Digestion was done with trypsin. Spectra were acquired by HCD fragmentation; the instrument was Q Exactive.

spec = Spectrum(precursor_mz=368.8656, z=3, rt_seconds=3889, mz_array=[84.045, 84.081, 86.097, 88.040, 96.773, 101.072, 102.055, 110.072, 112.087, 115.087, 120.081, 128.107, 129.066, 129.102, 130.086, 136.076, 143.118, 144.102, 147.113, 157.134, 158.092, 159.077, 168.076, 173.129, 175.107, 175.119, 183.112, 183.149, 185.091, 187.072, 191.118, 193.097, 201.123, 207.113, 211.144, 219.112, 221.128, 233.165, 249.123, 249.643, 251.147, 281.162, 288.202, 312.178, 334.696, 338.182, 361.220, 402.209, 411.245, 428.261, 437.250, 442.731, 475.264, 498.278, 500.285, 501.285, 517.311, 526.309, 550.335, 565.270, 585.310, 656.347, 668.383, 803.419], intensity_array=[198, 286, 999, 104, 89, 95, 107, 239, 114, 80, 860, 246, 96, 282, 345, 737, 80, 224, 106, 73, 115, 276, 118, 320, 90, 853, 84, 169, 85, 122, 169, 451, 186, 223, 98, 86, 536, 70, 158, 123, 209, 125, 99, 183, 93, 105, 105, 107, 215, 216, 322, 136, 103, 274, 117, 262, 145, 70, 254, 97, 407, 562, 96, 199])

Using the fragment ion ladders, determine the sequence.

Converting the precursor at m/z 368.8656 (3+) to neutral mass gives 1103.575 Da.

y series | from C-terminus | start H2O + H+ (19.018):
y1 175.119: +156.101 = R
y2 312.178: +137.059 = H
y3 411.245: +99.067 = V
y4 498.278: +87.033 = S
y5 585.310: +87.032 = S
y6 656.347: +71.037 = A
y7 803.419: +147.072 = F
The whole peptide (MH+) lies 301.16 above the last y ion, matching unidentified residues

Reading, N- to C-terminus: [gap 301.16]FASSVHR (unresolved stretches are given as masses).

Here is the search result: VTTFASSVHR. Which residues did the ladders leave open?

VTT weighs 301.164, for the gap of 301.16.
Peptide mass: 1103.572 Da (calculated).

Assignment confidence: 0.99
Peak annotations: 110.07 (immonium H), 112.09 (immonium R-17), 120.08 (immonium F), 158.09 (y1-17), 173.13 (a2), 175.12 (y1), 183.11 (b2-18), 201.12 (b2), 249.64 (y4^2), 312.18 (y2), 402.21 (y7^2), 411.25 (y3), 498.28 (y4), 585.31 (y5), 656.35 (y6), 803.42 (y7)